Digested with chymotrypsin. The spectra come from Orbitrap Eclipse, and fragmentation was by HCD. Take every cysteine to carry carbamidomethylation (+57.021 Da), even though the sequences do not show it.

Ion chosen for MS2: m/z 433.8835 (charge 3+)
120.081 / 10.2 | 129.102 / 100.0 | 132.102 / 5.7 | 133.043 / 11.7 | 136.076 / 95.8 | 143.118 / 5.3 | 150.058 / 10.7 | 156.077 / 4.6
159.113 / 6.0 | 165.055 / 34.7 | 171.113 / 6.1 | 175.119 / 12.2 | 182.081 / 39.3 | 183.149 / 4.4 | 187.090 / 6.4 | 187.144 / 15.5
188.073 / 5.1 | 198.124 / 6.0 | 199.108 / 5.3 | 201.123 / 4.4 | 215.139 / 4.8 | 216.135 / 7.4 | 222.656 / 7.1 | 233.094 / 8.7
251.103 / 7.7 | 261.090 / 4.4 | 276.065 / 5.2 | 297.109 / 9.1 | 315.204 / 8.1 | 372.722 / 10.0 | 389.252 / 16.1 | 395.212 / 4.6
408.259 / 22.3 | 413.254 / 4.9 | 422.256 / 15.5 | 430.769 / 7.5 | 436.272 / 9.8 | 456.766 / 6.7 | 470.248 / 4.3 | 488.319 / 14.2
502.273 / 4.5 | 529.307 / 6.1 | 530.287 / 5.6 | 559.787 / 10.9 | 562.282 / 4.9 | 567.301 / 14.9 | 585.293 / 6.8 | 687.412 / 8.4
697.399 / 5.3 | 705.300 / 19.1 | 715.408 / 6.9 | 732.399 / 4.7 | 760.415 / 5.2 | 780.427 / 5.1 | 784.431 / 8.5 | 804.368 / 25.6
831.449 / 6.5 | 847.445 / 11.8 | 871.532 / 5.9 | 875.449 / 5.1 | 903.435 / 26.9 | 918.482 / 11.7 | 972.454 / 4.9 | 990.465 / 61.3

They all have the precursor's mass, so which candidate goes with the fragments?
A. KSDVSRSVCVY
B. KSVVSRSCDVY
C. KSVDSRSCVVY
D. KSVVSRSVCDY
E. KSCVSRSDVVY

Answer: D
Matched ions (b and y): 3 for A, 5 for B, 4 for C, 8 for D and 3 for E.

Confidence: 0.99
Fragment annotation: {"y1 +Y": 182.081, "y2 +D": 297.109, "b2 +KS": 216.135, "b3 +V": 315.204, "b7^2+": 372.722, "b8^2+ +V": 422.256, "b9^2+ +C": 502.273, "b10^2+ +D": 559.787, "b2-H2O": 198.124, "b2-NH3": 199.108, "b8-H2O^2+": 413.254, "immonium C(cam)": 133.043, "immonium Y": 136.076}